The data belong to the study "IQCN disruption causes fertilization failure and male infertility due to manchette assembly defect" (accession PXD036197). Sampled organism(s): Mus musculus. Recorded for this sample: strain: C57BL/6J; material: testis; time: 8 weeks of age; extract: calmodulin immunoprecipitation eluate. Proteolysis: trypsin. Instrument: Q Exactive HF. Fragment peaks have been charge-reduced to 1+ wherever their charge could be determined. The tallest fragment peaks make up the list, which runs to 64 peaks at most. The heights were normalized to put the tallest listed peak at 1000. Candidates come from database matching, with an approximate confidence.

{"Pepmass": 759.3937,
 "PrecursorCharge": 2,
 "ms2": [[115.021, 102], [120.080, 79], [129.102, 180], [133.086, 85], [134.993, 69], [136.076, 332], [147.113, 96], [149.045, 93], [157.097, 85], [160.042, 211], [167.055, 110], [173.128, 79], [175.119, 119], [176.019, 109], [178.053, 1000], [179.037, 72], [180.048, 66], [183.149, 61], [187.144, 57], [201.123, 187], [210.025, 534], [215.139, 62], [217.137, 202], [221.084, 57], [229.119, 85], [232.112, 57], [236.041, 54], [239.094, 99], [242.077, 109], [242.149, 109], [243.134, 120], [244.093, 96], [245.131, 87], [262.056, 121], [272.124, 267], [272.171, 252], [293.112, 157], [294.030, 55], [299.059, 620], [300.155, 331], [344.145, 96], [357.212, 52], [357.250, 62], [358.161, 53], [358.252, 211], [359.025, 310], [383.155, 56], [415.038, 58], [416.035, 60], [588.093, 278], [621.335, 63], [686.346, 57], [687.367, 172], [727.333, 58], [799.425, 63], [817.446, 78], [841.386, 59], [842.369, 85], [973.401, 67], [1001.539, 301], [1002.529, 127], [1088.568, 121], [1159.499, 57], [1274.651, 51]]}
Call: MLGQSPSPVSYVPR
Estimated probability: 90%
Modified residues: none; Precursor error: +1.3 ppm; Matched intensity: 16%; Bonds covered: 6 of 13; Neutral mass: 1516.773 Da; Cleavage: one end was not made by the enzyme; Order taken from the database: M1-L2, G3-Q4, P6-V9, S10-V12
Peak assignments:
mz,ion
136.076,immonium Y
175.119,y(1)
217.137,a(2)
245.131,b(2)
272.171,y(2)
621.335,y(5)
1001.539,y(9)
1088.568,y(10)